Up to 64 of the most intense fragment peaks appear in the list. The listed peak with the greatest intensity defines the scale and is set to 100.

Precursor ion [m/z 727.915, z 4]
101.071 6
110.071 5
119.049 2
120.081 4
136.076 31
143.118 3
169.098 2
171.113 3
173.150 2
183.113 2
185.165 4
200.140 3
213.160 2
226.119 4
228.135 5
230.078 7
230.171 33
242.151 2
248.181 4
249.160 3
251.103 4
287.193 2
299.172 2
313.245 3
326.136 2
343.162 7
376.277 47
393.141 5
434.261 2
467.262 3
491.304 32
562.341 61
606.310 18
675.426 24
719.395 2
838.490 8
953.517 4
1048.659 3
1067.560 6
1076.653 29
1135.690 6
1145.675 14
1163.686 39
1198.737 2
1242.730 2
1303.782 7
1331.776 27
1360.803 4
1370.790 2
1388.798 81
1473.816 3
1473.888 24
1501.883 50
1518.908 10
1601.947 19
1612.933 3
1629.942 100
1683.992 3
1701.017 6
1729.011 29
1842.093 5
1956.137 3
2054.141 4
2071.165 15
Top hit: [TMT6plex]-GFGDLK[TMT6plex]SPAGLQVLNDYLADK[TMT6plex] 0.99
Mods: a TMT 6/10/11-plex tag on the N-terminus, a TMT 6/10/11-plex tag on K6 and a TMT 6/10/11-plex tag on K21 | Matched intensity: 94% | Bonds covered: 18 of 20 | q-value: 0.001 | From protein: Elongation factor 1-beta (EEF1B2, P24534) | Measured neutral mass: 2907.631 Da | Order not shown by the fragments: G3-D4, P8-A9
Annotated peaks:
101.071 6 imm(Q)
110.071 5 none
119.049 2 none
120.081 4 imm(F)
136.076 31 imm(Y)
143.118 3 int. GL-CO
169.098 2 int. PA
171.113 3 int. GL
173.150 2 none
183.113 2 none
185.165 4 int. VL-CO
200.140 3 int. QV-CO
213.160 2 int. VL
226.119 4 int. PAG
228.135 5 int. QV
230.078 7 int. ND
230.171 33 tag ion
242.151 2 int. LQ
248.181 4 none
249.160 3 none
251.103 4 none
287.193 2 b(1)
299.172 2 int. GLQ
313.245 3 none
326.136 2 none
343.162 7 int. LND
376.277 47 y(1)
393.141 5 int. NDY
434.261 2 b(2)
467.262 3 int. PAGLQ
491.304 32 y(2)
562.341 61 y(3)
606.310 18 b(4)
675.426 24 y(4)
719.395 2 b(5)
838.490 8 y(5)
953.517 4 y(6)
1048.659 3 a(6)
1067.560 6 y(7)
1076.653 29 b(6)
1135.690 6 a(7)
1145.675 14 b(7)-H2O
1163.686 39 b(7)
1198.737 2 none
1242.730 2 b(8)-H2O
1303.782 7 a(9)
1331.776 27 b(9)
1360.803 4 a(10)
1370.790 2 b(10)-H2O
1388.798 81 b(10)
1473.816 3 none
1473.888 24 a(11)
1501.883 50 b(11)
1518.908 10 none
1601.947 19 a(12)
1612.933 3 none
1629.942 100 b(12)
1683.992 3 none
1701.017 6 a(13)
1729.011 29 b(13)
1842.093 5 b(14)
1956.137 3 b(15)
2054.141 4 b(16)-NH3
2071.165 15 b(16)

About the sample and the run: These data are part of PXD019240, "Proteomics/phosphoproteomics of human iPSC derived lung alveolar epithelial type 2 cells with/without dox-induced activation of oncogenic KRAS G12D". This sample is of Homo sapiens origin. Experimental condition: strain: iPSC line with NKX2-1 GFP and SFTPC tdTomato reporters; material: iPSC-derived alveolar epithelial type 2 cells; genotype: doxycycline-inducible KRAS G12D in AAVS1; extract: whole proteome; tmt mix: doxycycline vs vehicle. The enzyme used for digestion was trypsin. Mass spectrometer: Q Exactive HF-X. Peaks come from MaxQuant's processed lists, in which most multiply charged fragments are given as 1+.